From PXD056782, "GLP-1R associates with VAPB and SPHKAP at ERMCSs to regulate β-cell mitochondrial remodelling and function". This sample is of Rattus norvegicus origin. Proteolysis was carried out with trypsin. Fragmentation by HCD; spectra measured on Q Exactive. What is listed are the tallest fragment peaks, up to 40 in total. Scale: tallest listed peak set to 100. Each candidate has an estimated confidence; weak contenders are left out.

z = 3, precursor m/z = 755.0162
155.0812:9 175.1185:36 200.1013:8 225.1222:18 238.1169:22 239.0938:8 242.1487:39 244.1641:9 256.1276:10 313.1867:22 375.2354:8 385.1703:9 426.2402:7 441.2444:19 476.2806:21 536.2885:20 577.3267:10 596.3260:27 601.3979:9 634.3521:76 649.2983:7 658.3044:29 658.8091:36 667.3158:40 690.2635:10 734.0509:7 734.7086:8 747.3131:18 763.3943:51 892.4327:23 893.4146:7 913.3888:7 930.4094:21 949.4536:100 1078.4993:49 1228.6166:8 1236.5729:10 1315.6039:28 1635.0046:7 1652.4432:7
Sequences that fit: {"LQAQTSEGDPGTEGEEGTTTVR": "99%"}
Calculated monoisotopic mass: 2262.0248 Da
Cleavages seen: 14 of 21
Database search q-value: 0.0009
From protein: RNA methyltransferase (Mepce, G3V656)
Precursor neutral mass: 2262.027 Da
Peak assignments: 155.0812 = internal-PG, 175.1185 = y1, 200.1013 = internal-QA, 225.1222 = b2-NH3, 238.1169 = internal-PGT-H2O, 242.1487 = b2, 256.1276 = internal-PGT, 313.1867 = b3, 375.2354 = y3, 385.1703 = internal-PGTE, 441.2444 = b4, 476.2806 = y4, 577.3267 = y5, 634.3521 = y6, 658.3044 = y13-H2O 2+, 658.8091 = y13-NH3 2+, 667.3158 = y13 2+, 763.3943 = y7, 892.4327 = y8, 913.3888 = b9-NH3, 930.4094 = b9, 949.4536 = y9, 1078.4993 = y10, 1236.5729 = y12, 1315.6039 = y13-H2O